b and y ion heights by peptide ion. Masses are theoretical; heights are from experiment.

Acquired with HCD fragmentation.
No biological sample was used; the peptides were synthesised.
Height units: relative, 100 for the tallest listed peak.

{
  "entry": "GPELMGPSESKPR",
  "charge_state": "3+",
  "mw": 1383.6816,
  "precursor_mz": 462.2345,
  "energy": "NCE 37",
  "mzs": [155.0815, 175.1190, 244.1530, 272.1717, 284.1241, 308.6743, 352.1903, 397.2082, 400.2667, 400.7167, 429.2274, 487.2987, 494.7477, 528.2487, 551.2897, 585.2701, 615.8110, 616.3413, 703.3734, 800.4261, 857.4476, 988.4880],
  "intensities": [100, 17, 4, 58, 59, 1, 14, 7, 18, 67, 75, 85, 16, 4, 2, 2, 1, 50, 98, 40, 88, 20],
  "assignment": ["b2", "y1", "y4²⁺", "y2", "b3", "y5²⁺", "y6²⁺", "b4", "y3", "y7²⁺", "y8²⁺", "y4", "y9²⁺", "b5", "y10²⁺", "b6", "y11²⁺", "y5", "y6", "y7", "y8", "y9"]
}

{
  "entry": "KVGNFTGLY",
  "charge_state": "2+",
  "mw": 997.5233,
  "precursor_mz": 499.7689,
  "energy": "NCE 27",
  "mzs": [182.0812, 228.1707, 295.1652, 352.1867, 352.6899, 399.2350, 409.2320, 453.2344, 546.3035, 647.3511, 704.3726, 817.4567],
  "intensities": [100, 1, 13, 2, 1, 2, 1, 3, 4, 8, 47, 61],
  "assignment": ["y1", "b2", "y2", "y3", "b7²⁺", "b4", "b8²⁺", "y4", "b5", "b6", "b7", "b8"]
}

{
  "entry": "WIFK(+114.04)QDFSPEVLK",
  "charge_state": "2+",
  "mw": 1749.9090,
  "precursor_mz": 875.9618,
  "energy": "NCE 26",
  "mzs": [147.1128, 260.1969, 300.1707, 359.2653, 447.2391, 585.3607, 652.8459, 672.3926, 689.3770, 726.3801, 746.3670, 782.9221, 802.9090, 817.4355, 819.4611, 932.4625, 934.4880, 1062.5466, 1079.5309, 1166.5629, 1304.6844, 1451.7529, 1491.7267, 1564.8369],
  "intensities": [12, 21, 35, 7, 6, 32, 15, 24, 19, 100, 6, 7, 5, 13, 45, 10, 37, 57, 11, 12, 27, 33, 8, 5],
  "assignment": ["y1", "y2", "b2", "y3", "b3", "y5", "y10²⁺", "y6", "b4", "y11²⁺", "b11²⁺", "y12²⁺", "b12²⁺", "b5", "y7", "b6", "y8", "y9", "b7", "b8", "y10", "y11", "b11", "y12"]
}

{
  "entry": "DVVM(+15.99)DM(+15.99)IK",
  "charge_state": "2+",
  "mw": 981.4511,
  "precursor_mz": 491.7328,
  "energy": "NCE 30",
  "mzs": [147.1128, 215.1026, 260.1969, 314.1711, 335.1509, 384.6852, 407.2323, 522.2592, 669.2946, 768.3630],
  "intensities": [10, 82, 5, 10, 5, 54, 10, 38, 87, 100],
  "assignment": ["y1", "b2", "y2", "b3", "y5²⁺", "y6²⁺", "y3", "y4", "y5", "y6"]
}

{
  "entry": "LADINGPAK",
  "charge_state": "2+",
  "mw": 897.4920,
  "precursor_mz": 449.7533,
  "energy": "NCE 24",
  "mzs": [147.1128, 185.1284, 300.1554, 315.2027, 372.2242, 393.2112, 486.2671, 599.3511, 714.3781, 785.4152],
  "intensities": [2, 37, 14, 3, 7, 1, 16, 13, 100, 50],
  "assignment": ["y1", "b2", "b3", "y3", "y4", "y8²⁺", "y5", "y6", "y7", "y8"]
}